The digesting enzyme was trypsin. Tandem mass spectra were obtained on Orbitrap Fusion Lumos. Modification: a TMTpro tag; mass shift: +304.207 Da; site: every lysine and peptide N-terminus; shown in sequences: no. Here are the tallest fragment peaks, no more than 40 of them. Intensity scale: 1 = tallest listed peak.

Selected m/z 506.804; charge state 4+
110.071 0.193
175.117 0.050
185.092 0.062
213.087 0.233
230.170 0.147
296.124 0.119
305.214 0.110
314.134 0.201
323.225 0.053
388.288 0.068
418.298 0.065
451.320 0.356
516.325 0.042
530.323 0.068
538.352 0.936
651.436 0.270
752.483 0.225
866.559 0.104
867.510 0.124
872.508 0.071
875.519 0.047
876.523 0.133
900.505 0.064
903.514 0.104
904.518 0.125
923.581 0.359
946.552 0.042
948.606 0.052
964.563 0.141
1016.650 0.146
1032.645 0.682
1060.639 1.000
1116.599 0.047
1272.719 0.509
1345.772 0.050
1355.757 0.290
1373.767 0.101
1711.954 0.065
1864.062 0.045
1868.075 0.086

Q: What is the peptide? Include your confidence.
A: KEGHPDTLSK (confident, 99%)

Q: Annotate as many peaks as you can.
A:
110.071 immonium H
185.092 internal PD-CO
213.087 internal PD
296.124 internal PDT-H2O
305.214 tag ion
314.134 internal PDT
451.320 y1
538.352 y2
651.436 y3
752.483 y4
866.559 b2
867.510 y5
923.581 b3
946.552 y6-H2O
964.563 y6
1032.645 a4
1060.639 b4
1272.719 b6
1345.772 a7
1355.757 b7-H2O
1373.767 b7

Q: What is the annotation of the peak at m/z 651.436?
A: m/z 651.436 corresponds to y3, i.e. the last 3 residues (LSK), charge 1+.